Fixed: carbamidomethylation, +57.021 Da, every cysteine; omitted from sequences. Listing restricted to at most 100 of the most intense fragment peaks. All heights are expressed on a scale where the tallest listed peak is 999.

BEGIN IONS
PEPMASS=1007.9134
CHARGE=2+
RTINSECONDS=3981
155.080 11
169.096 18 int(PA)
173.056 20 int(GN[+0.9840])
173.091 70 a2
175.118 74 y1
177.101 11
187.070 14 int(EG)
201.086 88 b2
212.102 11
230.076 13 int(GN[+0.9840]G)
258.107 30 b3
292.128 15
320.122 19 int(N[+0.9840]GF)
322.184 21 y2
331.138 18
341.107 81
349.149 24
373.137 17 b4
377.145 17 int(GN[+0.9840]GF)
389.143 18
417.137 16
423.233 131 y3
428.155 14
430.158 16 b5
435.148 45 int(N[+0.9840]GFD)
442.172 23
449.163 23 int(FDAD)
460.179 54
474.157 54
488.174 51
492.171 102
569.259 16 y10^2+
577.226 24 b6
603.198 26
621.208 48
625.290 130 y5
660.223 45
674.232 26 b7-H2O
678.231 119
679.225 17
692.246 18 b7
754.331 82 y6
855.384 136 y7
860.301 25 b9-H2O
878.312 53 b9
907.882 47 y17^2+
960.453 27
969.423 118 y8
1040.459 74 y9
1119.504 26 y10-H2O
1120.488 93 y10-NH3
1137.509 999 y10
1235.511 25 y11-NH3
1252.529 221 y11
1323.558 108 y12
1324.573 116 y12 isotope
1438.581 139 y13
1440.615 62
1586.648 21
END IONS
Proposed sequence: AEGN[+0.9840]GFDADPANTESDTFR - confident, 98%
Modified residues: deamidation on N4
Error: -3.3 ppm
Intensity explained: 78%
Order not fixed by the main ion series: A1-E2, S15-D16

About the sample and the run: Digestion was done with trypsin. The mass spectrometer was Q Exactive.